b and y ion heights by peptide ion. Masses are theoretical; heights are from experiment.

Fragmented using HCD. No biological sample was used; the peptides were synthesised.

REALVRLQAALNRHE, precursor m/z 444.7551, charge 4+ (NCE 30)
148.060	400	y1
278.135	80	y4++
285.119	100	y2
286.151	20	b2
322.866	40	b8+++
334.677	100	y5++
357.188	140	b3
363.224	80	b6++
370.196	60	y6++
419.767	120	b7++
436.249	60	y11+++
441.220	80	y3
470.272	100	b4
483.796	619	b8++
497.967	380	b13+++
519.314	879	b9++
543.653	420	b14+++
554.833	999	b10++
555.263	599	y4
569.341	20	b5
604.336	20	y10++
611.375	120	b11++
653.871	60	y11++
668.347	380	y5
725.442	60	b6
739.385	100	y6
745.931	40	y13++
746.447	100	b13++
810.452	60	y14++

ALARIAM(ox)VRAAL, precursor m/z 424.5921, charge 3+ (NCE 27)
132.102	70	y1
185.128	150	b2
203.139	10	y2
412.267	20	b4
430.277	20	y4
499.800	20	b9++
508.805	40	y9++
525.351	20	b5
529.346	40	y5
535.319	50	b10++
544.324	999	y10++
570.837	80	b11++
596.388	10	b6
600.866	180	y11++
676.381	20	y6

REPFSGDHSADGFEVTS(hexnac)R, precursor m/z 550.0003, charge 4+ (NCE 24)
175.119	30	y1
286.151	30	b2
463.709	410	b8++
507.225	589	b9++
542.744	300	b10++
566.278	210	y3
600.257	689	b11++
628.768	999	b12++
674.326	40	b6
702.302	669	b13++
766.824	759	b14++
789.353	160	b7
794.389	40	y5
816.358	110	b15++
866.882	80	b16++

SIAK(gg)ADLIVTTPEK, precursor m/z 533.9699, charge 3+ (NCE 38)
147.113	140	y1
201.123	200	b2
272.160	10	b3
276.155	90	y2
373.208	999	y3
474.256	220	y4
514.298	50	b4
575.304	270	y5
585.336	60	b5
674.372	440	y6
700.362	60	b6
787.456	80	y7
813.446	120	b7
900.540	30	y8
926.531	30	b8
1015.567	40	y9
1086.604	70	y10

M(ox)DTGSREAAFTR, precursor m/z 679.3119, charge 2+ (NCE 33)
175.119	120	y1
263.070	40	b2
276.167	20	y2
423.235	20	y3
494.272	20	y4
497.757	40	y9++
548.281	999	y10++
565.309	70	y5
605.794	40	y11++
694.352	50	y6
1082.457	30	b10
1183.505	20	b11

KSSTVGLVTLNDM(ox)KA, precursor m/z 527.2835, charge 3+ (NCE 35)
216.134	20	b2
218.150	180	y2
280.656	30	b6++
297.631	10	y5++
303.166	20	b3
337.198	40	b7++
354.173	60	y6++
365.185	290	y3
404.214	70	b4
404.697	30	y7++
437.256	90	b9++
480.212	150	y4
503.282	90	b5
560.304	569	b6
594.255	599	y5
673.388	999	b7
707.339	260	y6
726.374	30	y14++
772.456	240	b8
808.387	420	y7
873.504	110	b9
907.455	60	y8

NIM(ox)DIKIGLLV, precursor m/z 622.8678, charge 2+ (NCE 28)
118.086	160	y1
228.134	400	b2
231.170	350	y2
375.170	190	b3
451.244	40	b8++
490.197	220	b4
507.786	40	b9++
509.304	110	y9++
514.360	50	y5
564.328	40	b10++
565.846	110	y10++
603.281	230	b5
642.455	320	y6
755.539	230	y7
844.460	70	b7
870.566	360	y8
901.481	190	b8
1014.565	450	b9
1017.601	999	y9
1127.649	70	b10

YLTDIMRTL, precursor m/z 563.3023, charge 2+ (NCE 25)
233.150	20	y2
277.155	330	b2
378.202	60	b3
389.251	50	y3
425.229	50	y7++
447.231	10	b7++
481.771	20	y8++
493.229	60	b4
497.755	20	b8++
520.291	180	y4
606.313	30	b5
633.375	120	y5
748.402	200	y6
849.450	999	y7
893.455	30	b7
962.534	70	y8
994.503	10	b8

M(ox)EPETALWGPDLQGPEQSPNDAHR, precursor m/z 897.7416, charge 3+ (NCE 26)
175.119	40	y1
277.085	250	b2
383.215	30	y3
575.765	110	y10++
604.276	140	y11++
709.338	110	y6
724.847	40	y13++
788.349	60	b7
796.370	120	y7
830.887	210	y15++
859.398	440	y16++
952.438	529	y17++
974.429	100	b8
1008.980	220	y18++
1031.450	40	b9
1044.498	160	y19++
1095.022	160	y20++
1150.524	60	y10
1159.543	40	y21++
1208.070	999	y22++
1335.604	50	y12
1717.789	50	y16

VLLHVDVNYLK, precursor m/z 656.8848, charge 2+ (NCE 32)
147.113	270	y1
213.160	440	b2
260.197	160	y2
326.244	20	b3
423.260	100	y3
445.758	50	b8++
463.303	230	b4
494.267	999	y8++
527.290	20	b9++
537.303	110	y4
550.809	370	y9++
562.371	130	b5
607.351	130	y10++
636.372	150	y5
677.398	90	b6
751.398	410	y6
776.466	120	b7
850.467	609	y7
890.509	360	b8
987.526	460	y8
1053.573	250	b9
1100.610	230	y9
1166.657	60	b10

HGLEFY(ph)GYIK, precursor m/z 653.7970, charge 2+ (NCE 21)
147.113	669	y1
195.088	949	b2
260.197	280	y2
308.172	609	b3
437.214	400	b4
480.282	90	y4
584.283	110	b5
585.268	120	y9++
723.311	160	y5
827.312	100	b6
870.380	430	y6
884.334	170	b7
999.422	410	y7
1047.397	529	b8
1112.506	739	y8
1160.481	909	b9
1169.528	999	y9

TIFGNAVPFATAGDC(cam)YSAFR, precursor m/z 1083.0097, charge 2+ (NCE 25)
604.309	80	b6
703.377	100	b7
731.825	50	y13++
781.359	20	y14++
803.350	30	y6
975.399	50	y8
975.944	30	y18++
1018.536	20	b10
1046.436	40	y9
1147.484	60	y10
1218.521	30	y11
1365.589	20	y12
1462.642	999	y13
1561.710	70	y14
1632.748	10	y15